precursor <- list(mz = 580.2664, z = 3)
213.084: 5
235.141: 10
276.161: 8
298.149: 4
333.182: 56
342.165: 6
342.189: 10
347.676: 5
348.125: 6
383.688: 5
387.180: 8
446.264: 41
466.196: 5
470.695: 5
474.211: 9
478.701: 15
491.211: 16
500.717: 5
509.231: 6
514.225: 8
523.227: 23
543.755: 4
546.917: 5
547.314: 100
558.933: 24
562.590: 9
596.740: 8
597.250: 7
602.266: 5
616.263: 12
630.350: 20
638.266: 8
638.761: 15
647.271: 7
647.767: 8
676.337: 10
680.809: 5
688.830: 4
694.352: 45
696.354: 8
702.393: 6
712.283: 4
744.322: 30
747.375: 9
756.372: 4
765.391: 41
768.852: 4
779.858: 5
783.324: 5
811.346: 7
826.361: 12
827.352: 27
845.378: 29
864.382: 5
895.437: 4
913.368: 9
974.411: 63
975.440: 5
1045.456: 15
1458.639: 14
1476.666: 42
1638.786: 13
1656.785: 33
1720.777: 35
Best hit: YVTHDQTEAM(ox)TLGTR - confident
Modifications: oxidation on M10
Chemical formula: C72H115N21O27S
Calculated monoisotopic mass: 1737.7992 Da
Precursor error: -12.5 ppm
Explained intensity: 71%
Bond coverage: 10 of 14
Order not shown by the fragments: Y1-V2, T3-D5, T14-R15
What each peak is: 276.161 y2 | 333.182 y3 | 446.264 y4 | 547.314 y5 | 694.352 y6 | 347.676 y6++ | 765.391 y7 | 1476.666 y13 | 616.263 b5 | 744.322 b6 | 845.378 b7 | 974.411 b8 | 1045.456 b9 | 523.227 b9++ | 596.740 b10++ | 647.271 b11++ | 630.350 y6-CH4SO | 676.337 y6-H2O | 747.375 y7-H2O | 1458.639 y13-H2O | 779.858 y14-NH3++ | 827.352 b7-H2O | 478.701 b8-H2O++ | 514.225 b9-H2O++ | 638.266 b11-H2O++ | 638.761 b11-NH3++ | 235.141 a2 | 558.933 precursor-CH4SO+++ | 647.767 b11++ iso1

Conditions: Proteolysis was carried out with trypsin.